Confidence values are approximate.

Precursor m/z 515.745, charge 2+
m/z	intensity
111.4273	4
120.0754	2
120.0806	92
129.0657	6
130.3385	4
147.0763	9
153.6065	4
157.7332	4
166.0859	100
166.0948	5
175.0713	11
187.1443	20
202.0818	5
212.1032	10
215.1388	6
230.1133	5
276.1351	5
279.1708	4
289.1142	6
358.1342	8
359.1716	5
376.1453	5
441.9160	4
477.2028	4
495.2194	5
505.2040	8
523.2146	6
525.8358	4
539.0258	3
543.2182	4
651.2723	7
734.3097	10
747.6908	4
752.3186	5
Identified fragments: y1 at 166.0859, y2 at 279.1708, b2 at 175.0713, b3 at 289.1142, b4 at 376.1453, b5 at 523.2146, b6 at 651.2723, b7 at 752.3186, b4-H2O at 358.1342, b5-H2O at 505.2040, b7-H2O at 734.3097, a2 at 147.0763, a5 at 495.2194, int TL-CO at 187.1443, int SN at 202.0818, int QT-H2O at 212.1032, int TL at 215.1388, int QT at 230.1133, int FQ at 276.1351, imm(F) at 120.0806
Best match: SSNSFQTLF
How sure: high, 99%
Also possible: none
Mods: none
Calculated monoisotopic mass: 1029.4767 Da
Matched intensity: 85%
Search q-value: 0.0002
Neutral mass: 1029.475 Da

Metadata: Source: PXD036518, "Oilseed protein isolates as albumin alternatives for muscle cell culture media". Conditions of this sample: organism: Glycine max; material: soybean protein isolate; extract: alkaline extraction, acid precipitation, soluble at pH 7.2, ultrafiltration 3 kDa. Digest: trypsin. Spectra from Orbitrap Exploris 480, fragmentation method HCD.